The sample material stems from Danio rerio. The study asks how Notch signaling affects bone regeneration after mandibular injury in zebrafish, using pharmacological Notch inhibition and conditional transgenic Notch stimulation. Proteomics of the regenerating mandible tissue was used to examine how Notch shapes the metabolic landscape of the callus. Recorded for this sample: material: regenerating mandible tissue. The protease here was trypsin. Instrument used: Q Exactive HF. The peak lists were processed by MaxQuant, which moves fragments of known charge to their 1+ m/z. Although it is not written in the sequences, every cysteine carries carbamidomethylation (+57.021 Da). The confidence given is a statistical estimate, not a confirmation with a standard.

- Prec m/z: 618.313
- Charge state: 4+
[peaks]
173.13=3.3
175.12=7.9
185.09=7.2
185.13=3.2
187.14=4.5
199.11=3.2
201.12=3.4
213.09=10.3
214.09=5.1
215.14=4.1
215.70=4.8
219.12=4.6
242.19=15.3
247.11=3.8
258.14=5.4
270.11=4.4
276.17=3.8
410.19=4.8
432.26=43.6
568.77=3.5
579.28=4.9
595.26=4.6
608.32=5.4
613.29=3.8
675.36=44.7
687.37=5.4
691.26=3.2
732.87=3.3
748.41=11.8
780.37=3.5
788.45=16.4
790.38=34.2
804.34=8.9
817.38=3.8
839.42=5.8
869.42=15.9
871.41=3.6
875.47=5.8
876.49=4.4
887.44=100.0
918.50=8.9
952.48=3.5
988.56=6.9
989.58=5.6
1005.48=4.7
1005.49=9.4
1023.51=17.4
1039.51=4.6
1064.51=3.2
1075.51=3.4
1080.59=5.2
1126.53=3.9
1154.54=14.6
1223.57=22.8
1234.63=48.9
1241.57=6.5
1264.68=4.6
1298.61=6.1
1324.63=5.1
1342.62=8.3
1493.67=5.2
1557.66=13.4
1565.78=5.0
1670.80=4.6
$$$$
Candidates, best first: {"LKPASGRPLCPSMSTPDGWGVTR": "90%"}
Modified residues: only the fixed ones | Intensity explained: 47% | Bond coverage: 9 of 22 | Measured neutral mass: 2469.223 Da | Stretches of unproven order: L1-K2, P3-S12, S14-T15, G18-W19, G20-V21
Peaks accounted for: 175.12 [y(1)] | 276.17 [y(2)] | 432.26 [y(4)] | 675.36 [y(6)] | 790.38 [y(7)] | 887.44 [y(8)] | 1075.51 [y(10)] | 242.19 [b(2)] | 1264.68 [b(12)] | 869.42 [y(8)-H2O] | 732.87 [b(14)-H2O²⁺] | 173.13 [int. VT-CO] | 185.09 [int. PS] | 199.11 [int. TP] | 201.12 [int. VT] | 213.09 [int. PD] | 270.11 [int. PDG]